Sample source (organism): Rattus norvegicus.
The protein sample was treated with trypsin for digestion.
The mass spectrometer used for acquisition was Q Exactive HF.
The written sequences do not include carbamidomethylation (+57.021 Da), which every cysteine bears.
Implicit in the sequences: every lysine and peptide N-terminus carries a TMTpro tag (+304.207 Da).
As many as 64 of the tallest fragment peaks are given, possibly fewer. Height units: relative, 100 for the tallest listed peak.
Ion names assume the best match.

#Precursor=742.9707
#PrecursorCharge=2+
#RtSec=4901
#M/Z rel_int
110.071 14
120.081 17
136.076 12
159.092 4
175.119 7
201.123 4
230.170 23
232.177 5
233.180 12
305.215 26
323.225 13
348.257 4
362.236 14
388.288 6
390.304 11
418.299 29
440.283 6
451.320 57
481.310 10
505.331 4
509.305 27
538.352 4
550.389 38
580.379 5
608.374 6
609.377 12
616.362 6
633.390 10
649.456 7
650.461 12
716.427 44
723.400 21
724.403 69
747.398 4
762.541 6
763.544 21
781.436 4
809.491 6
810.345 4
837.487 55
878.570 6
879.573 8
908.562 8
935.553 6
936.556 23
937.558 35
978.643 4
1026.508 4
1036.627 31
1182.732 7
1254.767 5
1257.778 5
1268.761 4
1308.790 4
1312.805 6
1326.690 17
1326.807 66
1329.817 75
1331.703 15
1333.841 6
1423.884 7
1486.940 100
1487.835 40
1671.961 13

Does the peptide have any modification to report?
No, nothing to report.

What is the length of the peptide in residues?
Residues: 8.

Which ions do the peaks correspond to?
451.320	y1 +K
550.389	y2 +V
649.456	y3 +V
762.541	y4 +L
362.236	b1 +G
509.305	b2 +F
608.374	b3 +V
723.400	b4 +D
935.553	b6 +LV
481.310	a2
580.379	a3
120.081	imm. F
305.215	intact tag

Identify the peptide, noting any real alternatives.
GFVDLVVK (prob. 99%)

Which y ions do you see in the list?
y1, y2, y3 and y4.

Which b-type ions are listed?
b1, b2, b3, b4 and b6.

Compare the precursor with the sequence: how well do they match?
The computed m/z is 742.9702; the error is therefore +0.6 ppm.

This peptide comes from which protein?
NADH-cytochrome b5 reductase 3 (Cyb5r3, P20070), residues 104 to 111.